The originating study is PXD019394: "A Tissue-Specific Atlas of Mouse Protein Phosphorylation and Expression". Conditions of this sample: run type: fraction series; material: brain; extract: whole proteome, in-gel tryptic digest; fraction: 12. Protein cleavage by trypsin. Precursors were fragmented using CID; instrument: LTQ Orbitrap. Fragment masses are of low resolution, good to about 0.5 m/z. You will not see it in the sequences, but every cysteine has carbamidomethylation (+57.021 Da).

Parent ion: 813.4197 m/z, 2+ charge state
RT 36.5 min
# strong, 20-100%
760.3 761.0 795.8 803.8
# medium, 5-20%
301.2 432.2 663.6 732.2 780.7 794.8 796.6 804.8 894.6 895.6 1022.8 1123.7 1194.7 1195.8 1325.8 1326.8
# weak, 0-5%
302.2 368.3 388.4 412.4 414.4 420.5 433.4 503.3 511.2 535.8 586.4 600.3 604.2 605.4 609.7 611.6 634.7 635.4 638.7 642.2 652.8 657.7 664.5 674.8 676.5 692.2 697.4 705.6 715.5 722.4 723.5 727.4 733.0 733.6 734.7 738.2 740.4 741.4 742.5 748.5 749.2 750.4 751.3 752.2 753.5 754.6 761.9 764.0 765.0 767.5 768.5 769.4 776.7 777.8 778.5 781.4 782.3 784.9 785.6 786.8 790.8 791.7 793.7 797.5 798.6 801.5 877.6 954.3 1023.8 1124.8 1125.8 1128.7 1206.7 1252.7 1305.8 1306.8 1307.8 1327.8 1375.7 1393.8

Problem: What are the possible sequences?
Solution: YHMATKPYTIVSSK, probability 99%

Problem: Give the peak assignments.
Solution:
y8+ 894.6
y9+ 1022.8
y10+ 1123.7
y11+ 1194.7
y12+ 1325.8
y13++ 732.2
b2+ 301.2
b3+ 432.2
b4+ 503.3
b5+ 604.2
b10+ 1206.7
b11+ 1305.8
b5-H2O+ 586.4
b3+ M+1 433.4
y8+ M+1 895.6
y10+ M+1 1124.8
y11+ M+1 1195.8
y12+ M+1 1326.8

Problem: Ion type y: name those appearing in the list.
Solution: y8, y9, y10, y11, y12 and y13.

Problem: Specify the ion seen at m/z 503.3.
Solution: Peak at m/z 503.3, assigned b4+: the first 4 residues (YHMA), charge 1+.

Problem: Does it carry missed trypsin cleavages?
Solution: No.